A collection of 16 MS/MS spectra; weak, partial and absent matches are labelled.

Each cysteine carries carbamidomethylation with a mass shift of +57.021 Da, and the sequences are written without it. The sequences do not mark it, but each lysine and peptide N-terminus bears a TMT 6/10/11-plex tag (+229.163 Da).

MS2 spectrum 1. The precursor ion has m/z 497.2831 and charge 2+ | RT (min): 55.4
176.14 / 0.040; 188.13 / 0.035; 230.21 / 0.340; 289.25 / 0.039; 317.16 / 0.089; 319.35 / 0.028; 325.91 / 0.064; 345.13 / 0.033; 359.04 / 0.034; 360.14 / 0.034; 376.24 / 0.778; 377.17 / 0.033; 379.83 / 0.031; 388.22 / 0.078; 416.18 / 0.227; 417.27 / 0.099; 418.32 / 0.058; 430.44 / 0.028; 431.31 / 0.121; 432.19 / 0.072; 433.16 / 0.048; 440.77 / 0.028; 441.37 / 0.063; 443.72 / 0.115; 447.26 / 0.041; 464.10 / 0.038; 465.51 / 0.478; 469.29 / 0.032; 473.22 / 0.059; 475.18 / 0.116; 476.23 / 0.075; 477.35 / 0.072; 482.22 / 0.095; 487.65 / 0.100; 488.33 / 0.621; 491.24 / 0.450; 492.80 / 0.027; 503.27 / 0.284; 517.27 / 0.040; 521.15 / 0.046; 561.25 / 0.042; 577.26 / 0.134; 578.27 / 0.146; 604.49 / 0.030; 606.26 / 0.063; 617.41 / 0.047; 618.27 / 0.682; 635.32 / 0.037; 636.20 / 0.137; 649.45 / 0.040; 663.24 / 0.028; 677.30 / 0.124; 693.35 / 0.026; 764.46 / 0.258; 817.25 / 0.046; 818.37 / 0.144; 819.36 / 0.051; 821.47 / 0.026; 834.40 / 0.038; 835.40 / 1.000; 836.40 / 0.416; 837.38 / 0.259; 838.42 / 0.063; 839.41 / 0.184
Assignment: unassigned

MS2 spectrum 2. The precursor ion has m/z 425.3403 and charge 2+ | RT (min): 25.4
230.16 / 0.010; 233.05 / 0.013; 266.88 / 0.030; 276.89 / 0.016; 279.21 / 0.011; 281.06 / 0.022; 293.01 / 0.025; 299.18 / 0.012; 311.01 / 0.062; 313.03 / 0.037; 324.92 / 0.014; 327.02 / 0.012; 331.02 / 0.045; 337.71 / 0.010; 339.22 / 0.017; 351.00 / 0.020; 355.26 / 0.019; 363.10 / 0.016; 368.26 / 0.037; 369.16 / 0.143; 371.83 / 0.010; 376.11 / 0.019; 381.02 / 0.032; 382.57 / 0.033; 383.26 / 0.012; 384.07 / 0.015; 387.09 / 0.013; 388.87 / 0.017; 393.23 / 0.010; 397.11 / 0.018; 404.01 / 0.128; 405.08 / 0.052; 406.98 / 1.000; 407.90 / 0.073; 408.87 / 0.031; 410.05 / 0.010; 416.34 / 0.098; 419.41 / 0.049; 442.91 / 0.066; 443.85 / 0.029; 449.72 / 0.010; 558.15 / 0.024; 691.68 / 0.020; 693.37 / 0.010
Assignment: unidentified

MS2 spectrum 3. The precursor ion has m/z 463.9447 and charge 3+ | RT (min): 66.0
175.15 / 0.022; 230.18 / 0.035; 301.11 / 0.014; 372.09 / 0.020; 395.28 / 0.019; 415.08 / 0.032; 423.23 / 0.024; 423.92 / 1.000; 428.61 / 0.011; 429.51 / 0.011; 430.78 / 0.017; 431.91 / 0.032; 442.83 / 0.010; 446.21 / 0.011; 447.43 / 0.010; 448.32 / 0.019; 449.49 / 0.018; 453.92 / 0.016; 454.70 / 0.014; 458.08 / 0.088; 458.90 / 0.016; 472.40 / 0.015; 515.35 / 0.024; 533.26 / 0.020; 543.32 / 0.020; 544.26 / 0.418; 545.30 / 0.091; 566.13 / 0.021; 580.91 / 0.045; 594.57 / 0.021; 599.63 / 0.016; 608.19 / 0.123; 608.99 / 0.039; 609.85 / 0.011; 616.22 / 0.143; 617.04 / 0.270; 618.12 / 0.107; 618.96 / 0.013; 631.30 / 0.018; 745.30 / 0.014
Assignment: not identified

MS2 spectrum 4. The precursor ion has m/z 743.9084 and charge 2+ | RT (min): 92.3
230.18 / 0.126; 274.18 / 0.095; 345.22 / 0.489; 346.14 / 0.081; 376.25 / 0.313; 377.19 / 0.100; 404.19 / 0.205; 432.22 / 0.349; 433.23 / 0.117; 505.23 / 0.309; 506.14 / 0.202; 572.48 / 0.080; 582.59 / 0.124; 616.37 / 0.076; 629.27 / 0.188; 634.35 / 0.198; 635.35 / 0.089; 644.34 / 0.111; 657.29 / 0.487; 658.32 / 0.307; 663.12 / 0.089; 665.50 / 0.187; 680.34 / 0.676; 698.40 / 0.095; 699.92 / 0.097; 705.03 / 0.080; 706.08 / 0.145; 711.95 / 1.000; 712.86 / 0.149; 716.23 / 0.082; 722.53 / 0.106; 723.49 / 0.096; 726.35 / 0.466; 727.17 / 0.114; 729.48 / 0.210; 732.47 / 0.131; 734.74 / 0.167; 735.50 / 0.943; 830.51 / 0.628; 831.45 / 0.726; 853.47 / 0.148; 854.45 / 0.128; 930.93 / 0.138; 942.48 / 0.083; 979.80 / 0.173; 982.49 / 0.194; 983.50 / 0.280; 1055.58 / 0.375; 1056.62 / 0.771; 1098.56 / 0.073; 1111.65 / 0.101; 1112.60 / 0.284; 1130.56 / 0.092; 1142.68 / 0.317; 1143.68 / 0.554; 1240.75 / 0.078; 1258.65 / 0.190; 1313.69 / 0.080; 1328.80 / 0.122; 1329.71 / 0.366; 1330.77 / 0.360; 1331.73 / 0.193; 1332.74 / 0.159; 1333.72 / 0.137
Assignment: DSPQPVEEK
Confidence: fairly confident
Could also be: nothing close
Modifications: only the fixed ones
Peaks accounted for: 376.25 (y1), 505.23 (y2), 634.35 (y3), 830.51 (y5), 1055.58 (y7), 1142.68 (y8), 345.22 (b1), 432.22 (b2), 657.29 (b4), 853.47 (b6), 982.49 (b7), 1111.65 (b8), 616.37 (y3-H2O), 404.19 (a2), 734.74 (p-H2O++), 377.19 (y1 isotope), 433.23 (b2 isotope), 635.35 (y3 isotope)

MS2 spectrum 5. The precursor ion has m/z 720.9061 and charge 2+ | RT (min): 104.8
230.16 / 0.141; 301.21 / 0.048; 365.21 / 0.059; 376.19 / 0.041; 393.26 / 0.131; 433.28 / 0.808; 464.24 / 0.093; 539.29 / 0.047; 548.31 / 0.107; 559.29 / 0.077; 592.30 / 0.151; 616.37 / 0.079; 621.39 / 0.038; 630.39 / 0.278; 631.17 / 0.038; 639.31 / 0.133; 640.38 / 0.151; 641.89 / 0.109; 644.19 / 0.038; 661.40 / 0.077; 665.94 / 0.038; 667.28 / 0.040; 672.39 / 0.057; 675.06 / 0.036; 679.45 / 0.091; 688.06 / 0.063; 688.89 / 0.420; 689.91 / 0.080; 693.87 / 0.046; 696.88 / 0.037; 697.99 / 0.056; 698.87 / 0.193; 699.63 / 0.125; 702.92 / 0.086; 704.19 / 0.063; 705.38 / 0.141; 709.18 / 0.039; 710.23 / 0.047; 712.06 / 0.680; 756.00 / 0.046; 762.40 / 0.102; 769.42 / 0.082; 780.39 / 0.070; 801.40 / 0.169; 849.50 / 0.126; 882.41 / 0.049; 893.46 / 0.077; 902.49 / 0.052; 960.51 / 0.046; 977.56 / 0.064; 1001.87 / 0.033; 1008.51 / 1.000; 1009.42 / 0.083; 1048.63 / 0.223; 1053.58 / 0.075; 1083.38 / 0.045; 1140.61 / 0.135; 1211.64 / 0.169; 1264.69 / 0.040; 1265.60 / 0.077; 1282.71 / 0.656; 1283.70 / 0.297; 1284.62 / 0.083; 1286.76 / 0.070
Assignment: AYQSESLGK
Confidence: fairly confident
Could also be: nothing close
Modifications: only the fixed ones
Peaks accounted for: 376.19 (y1), 433.28 (y2), 762.40 (y5), 849.50 (y6), 977.56 (y7), 1140.61 (y8), 301.21 (b1), 464.24 (b2), 592.30 (b3), 679.45 (b4), 1008.51 (b7), 616.37 (y4-NH3), 960.51 (y7-NH3), 661.40 (b4-H2O), 780.39 (a5), 712.06 (p-H2O++), 1009.42 (b7 isotope)

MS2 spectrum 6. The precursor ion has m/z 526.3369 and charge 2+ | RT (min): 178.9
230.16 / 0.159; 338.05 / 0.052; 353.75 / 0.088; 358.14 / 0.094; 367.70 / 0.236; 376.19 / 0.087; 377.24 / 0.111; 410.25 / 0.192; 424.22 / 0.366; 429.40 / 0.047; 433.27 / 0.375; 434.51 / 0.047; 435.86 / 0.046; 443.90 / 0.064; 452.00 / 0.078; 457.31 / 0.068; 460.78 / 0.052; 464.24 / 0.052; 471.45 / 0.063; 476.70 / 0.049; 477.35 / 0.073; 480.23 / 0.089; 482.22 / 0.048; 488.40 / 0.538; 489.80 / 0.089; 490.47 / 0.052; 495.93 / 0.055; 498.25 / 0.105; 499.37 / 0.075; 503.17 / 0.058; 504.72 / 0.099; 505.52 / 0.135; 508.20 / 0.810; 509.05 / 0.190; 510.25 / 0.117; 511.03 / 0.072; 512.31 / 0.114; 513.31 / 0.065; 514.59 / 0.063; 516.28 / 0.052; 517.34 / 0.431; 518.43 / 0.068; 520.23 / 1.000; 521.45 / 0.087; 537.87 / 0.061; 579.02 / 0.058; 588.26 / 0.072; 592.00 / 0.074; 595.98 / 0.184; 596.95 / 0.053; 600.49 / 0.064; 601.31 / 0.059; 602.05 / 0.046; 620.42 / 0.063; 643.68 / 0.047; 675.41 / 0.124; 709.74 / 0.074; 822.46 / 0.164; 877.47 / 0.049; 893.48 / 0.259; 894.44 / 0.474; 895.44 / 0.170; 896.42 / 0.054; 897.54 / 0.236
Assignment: no reliable match

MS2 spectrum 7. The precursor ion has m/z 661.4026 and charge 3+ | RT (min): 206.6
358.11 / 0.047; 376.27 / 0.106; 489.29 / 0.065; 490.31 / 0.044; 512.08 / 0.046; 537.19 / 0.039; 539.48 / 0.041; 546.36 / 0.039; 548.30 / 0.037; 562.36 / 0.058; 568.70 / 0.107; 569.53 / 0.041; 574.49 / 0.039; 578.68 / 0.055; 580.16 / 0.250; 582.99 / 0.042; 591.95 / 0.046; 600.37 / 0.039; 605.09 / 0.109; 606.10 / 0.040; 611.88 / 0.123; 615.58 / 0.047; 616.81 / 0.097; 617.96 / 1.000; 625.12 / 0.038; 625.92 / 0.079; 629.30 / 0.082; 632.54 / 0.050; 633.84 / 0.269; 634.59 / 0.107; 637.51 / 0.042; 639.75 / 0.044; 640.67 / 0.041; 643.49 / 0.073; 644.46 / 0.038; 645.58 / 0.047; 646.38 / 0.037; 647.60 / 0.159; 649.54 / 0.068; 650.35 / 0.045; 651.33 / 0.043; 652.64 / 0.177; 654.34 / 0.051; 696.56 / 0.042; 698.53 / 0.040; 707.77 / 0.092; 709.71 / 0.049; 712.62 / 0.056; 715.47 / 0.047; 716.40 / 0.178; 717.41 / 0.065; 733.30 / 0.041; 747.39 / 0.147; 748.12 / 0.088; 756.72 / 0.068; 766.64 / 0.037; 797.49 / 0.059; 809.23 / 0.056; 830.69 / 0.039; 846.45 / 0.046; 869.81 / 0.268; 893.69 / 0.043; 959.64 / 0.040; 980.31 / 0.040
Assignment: unassigned

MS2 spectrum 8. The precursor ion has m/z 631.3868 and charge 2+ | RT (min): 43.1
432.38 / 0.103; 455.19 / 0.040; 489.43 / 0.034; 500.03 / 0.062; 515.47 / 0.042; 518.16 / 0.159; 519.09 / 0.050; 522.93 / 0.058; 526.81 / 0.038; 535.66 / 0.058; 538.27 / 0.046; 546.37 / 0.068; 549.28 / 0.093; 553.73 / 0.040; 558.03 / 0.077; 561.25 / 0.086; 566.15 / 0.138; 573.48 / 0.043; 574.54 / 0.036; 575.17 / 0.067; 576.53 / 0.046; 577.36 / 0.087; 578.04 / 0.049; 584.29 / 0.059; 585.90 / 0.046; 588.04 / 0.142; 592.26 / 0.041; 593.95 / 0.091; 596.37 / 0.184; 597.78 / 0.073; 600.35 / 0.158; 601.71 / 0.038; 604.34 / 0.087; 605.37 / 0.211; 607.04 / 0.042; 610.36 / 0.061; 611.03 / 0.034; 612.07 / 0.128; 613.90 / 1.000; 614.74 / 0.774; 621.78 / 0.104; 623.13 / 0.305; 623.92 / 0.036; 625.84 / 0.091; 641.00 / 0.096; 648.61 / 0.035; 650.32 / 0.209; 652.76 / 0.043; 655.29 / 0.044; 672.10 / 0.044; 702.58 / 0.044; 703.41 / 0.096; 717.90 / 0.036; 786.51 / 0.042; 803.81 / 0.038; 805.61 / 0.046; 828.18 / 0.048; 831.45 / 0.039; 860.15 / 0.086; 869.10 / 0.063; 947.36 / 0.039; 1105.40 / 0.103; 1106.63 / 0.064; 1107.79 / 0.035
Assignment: unidentified

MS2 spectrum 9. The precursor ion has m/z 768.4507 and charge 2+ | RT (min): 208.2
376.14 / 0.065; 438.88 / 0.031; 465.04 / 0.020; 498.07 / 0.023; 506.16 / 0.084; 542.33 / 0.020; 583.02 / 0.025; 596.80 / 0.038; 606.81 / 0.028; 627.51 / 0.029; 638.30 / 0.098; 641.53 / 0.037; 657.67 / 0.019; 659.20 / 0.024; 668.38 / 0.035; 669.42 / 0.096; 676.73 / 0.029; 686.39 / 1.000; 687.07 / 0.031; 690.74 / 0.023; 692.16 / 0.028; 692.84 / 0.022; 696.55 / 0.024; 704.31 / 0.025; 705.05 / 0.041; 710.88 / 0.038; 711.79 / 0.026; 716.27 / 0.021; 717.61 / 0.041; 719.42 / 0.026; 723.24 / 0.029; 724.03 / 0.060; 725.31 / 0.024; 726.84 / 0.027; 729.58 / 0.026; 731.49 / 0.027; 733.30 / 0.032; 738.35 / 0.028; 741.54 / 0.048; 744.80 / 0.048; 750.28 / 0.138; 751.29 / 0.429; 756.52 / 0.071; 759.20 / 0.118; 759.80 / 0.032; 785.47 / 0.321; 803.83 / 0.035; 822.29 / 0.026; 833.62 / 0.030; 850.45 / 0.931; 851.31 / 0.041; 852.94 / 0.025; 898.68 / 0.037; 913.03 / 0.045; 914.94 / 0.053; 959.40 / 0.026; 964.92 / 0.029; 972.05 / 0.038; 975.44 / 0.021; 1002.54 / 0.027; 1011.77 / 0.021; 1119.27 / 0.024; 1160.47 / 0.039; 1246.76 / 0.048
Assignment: unassigned

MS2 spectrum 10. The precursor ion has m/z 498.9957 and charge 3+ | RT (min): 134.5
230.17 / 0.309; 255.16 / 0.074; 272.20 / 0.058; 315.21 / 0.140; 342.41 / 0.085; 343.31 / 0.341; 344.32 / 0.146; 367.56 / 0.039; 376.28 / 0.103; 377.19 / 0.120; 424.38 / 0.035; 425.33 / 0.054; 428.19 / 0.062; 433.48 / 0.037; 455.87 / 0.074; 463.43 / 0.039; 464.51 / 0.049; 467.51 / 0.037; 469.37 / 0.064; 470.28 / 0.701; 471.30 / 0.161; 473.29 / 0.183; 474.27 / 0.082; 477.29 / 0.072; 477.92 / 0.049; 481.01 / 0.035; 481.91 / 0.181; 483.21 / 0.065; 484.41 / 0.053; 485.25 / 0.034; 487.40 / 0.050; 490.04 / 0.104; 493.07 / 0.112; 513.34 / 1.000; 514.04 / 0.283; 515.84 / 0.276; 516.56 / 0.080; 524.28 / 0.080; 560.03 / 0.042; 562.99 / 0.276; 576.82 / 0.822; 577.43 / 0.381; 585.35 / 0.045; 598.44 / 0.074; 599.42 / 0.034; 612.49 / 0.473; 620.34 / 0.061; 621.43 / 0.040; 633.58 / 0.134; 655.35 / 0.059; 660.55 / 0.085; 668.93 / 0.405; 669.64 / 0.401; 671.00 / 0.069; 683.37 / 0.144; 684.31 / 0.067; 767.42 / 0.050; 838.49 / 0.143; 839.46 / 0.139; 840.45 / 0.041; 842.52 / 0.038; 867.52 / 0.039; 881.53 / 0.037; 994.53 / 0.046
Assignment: IPLKDVVPR
Confidence: fairly confident
Could also be: nothing close
Modifications: only the fixed ones
Peaks accounted for: 272.20 (y2), 470.28 (y4), 585.35 (y5), 576.82 (y8++), 343.31 (b1), 455.87 (b4++), 513.34 (b5++), 562.99 (b6++), 612.49 (b7++), 255.16 (y2-NH3), 315.21 (a1 or y6+++), 493.07 (p-H2O+++), 471.30 (y4 isotope)

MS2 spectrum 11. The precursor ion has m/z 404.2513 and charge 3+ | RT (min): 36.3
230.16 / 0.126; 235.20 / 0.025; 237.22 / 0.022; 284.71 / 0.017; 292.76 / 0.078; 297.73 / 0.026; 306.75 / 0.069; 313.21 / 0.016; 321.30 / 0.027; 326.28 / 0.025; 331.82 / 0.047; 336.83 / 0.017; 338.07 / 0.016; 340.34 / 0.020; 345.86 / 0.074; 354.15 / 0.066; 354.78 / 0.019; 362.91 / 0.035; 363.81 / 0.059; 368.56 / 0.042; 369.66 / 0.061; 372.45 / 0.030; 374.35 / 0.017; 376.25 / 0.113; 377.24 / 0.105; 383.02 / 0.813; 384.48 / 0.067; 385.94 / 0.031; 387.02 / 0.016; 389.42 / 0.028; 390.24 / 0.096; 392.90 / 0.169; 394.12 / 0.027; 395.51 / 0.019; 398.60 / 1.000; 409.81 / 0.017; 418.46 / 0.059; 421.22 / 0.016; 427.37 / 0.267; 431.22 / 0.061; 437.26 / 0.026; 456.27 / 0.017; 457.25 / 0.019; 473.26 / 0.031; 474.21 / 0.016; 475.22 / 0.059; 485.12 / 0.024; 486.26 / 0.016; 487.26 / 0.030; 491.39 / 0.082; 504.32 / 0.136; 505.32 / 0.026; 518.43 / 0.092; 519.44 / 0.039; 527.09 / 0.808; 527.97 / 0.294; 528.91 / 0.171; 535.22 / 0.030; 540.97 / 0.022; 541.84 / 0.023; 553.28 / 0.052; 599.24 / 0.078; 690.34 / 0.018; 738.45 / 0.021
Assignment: unassigned

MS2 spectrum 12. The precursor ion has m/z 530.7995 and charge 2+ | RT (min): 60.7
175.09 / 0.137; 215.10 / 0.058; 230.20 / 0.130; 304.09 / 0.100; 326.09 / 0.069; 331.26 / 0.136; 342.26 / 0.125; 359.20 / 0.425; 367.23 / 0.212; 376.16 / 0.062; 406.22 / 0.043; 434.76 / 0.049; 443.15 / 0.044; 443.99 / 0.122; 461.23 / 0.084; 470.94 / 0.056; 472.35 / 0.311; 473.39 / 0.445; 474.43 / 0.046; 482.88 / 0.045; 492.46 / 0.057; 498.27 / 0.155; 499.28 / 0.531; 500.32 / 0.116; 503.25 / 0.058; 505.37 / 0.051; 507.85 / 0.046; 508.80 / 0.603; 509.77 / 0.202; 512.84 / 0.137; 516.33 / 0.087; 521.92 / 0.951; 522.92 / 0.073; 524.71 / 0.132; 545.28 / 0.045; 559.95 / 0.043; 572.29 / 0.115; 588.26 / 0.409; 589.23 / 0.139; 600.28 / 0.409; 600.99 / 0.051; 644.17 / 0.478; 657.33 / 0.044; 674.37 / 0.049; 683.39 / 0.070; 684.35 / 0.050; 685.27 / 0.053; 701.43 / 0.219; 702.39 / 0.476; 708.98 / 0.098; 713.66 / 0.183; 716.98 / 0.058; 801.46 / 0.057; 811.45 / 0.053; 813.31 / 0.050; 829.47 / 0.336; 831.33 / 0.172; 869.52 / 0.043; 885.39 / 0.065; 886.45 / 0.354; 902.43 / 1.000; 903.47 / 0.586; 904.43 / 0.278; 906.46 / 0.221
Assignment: ELQTQGR
Confidence: fairly confident
Could also be: nothing close
Modifications: only the fixed ones
Peaks accounted for: 175.09 (y1), 461.23 (y4), 702.39 (y6), 359.20 (b1), 472.35 (b2), 600.28 (b3), 701.43 (b4), 829.47 (b5), 886.45 (b6), 215.10 (y2-NH3), 342.26 (y3-H2O), 443.15 (y4-H2O), 685.27 (y6-NH3), 683.39 (b4-H2O), 811.45 (b5-H2O), 869.52 (b6-NH3), 331.26 (a1), 801.46 (a5), 572.29 (a3 or y5-NH3), 521.92 (p-H2O++)

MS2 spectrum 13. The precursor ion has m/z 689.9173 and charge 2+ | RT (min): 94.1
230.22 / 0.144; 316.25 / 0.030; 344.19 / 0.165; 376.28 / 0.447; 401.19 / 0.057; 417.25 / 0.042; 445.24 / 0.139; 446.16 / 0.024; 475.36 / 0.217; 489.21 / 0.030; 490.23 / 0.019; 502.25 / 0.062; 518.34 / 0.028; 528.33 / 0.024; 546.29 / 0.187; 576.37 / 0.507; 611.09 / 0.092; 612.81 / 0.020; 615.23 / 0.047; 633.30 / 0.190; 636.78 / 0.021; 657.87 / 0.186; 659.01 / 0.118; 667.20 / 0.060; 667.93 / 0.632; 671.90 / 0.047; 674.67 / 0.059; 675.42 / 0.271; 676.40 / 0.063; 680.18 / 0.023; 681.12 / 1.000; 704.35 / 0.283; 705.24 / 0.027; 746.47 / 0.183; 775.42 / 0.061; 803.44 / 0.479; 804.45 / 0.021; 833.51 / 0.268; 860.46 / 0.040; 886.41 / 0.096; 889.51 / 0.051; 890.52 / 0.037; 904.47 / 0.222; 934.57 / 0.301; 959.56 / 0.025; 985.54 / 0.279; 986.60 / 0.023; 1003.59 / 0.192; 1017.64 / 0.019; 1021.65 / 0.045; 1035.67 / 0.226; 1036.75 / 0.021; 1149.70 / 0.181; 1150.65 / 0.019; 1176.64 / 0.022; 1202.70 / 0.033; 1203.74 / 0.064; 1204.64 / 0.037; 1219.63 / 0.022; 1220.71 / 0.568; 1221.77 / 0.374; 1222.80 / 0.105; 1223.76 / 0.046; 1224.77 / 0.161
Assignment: no peptide assigned

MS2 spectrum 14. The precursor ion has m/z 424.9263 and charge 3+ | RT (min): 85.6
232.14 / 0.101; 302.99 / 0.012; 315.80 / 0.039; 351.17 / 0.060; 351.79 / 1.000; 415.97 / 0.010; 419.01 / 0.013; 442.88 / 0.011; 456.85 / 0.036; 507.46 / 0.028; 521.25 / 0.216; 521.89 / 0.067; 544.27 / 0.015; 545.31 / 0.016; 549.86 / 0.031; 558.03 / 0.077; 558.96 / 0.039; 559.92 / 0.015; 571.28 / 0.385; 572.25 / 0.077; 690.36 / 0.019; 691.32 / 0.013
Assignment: KDPLEGR
Confidence: leaning
Could also be: nothing close
Peaks accounted for: 232.14 (y2), 571.28 (y5), 351.79 (b2++), 456.85 (b4++), 521.25 (b5++), 549.86 (b6++), 572.25 (y5 isotope)

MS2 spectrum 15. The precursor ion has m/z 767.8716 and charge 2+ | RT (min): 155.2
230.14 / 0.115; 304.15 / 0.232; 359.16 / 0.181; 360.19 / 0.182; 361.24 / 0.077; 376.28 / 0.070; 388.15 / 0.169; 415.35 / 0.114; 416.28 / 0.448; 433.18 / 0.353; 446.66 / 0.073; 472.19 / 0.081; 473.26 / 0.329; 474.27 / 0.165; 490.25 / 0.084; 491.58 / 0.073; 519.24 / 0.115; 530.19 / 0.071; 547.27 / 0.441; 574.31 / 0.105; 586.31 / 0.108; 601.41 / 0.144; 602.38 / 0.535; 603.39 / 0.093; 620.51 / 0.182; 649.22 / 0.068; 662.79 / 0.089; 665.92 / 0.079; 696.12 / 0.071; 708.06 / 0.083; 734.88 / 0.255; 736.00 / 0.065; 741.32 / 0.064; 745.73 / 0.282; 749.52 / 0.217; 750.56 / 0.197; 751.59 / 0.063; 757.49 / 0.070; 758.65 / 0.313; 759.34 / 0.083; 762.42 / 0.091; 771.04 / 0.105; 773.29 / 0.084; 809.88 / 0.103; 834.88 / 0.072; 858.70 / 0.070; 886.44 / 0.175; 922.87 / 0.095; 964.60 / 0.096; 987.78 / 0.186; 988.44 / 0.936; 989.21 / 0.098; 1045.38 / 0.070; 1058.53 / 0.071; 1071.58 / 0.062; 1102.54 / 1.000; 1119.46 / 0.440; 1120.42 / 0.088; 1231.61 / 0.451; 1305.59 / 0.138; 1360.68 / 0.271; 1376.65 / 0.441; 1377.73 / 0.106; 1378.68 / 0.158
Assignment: WMPEITDEER
Confidence: confident
Could also be: nothing close
Modifications: only the fixed ones
Peaks accounted for: 304.15 (y2), 433.18 (y3), 649.22 (y5), 762.42 (y6), 446.66 (y7++), 988.44 (y8), 1119.46 (y9), 416.28 (b1), 547.27 (b2), 773.29 (b4), 886.44 (b5), 1102.54 (b7), 1231.61 (b8), 1360.68 (b9), 530.19 (y4-H2O), 388.15 (a1), 519.24 (a2), 758.65 (p-H2O++), 1120.42 (y9 isotope)

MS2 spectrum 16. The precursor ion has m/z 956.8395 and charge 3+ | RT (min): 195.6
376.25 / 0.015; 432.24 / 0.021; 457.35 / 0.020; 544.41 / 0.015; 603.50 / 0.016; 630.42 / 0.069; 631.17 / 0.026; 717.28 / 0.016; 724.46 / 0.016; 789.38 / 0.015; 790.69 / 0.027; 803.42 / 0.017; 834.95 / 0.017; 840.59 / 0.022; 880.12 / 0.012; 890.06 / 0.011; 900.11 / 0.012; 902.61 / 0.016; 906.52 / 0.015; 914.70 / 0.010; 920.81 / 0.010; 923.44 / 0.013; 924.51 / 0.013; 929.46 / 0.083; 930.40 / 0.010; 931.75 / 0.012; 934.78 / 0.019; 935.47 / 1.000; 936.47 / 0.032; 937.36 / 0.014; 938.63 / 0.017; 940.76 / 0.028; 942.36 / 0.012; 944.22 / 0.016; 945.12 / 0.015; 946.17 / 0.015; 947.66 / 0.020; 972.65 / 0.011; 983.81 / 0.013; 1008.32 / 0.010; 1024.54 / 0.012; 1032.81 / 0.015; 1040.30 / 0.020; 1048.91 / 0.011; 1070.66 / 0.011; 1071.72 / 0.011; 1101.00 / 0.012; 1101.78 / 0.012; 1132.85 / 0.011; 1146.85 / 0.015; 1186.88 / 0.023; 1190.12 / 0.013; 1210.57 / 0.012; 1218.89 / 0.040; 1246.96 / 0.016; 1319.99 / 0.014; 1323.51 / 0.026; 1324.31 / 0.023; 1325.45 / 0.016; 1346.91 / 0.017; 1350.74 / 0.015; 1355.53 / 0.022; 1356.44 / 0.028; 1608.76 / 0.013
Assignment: no peptide assigned

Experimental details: In terms of species, the sample is from Rattus norvegicus. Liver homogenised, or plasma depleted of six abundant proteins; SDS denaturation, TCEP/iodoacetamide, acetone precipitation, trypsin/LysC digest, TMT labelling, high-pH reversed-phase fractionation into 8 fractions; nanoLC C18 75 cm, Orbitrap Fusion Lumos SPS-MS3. The sample: strain: Han Wistar (RjHan:WI); time: 12 weeks on diet; diet: CDAA and CSAA animals mixed in one TMT plex. Protease used: trypsin. Acquisition details: instrument Orbitrap Fusion Lumos, fragmentation CID. Low-resolution MS/MS; allow 0.5 m/z on fragment masses.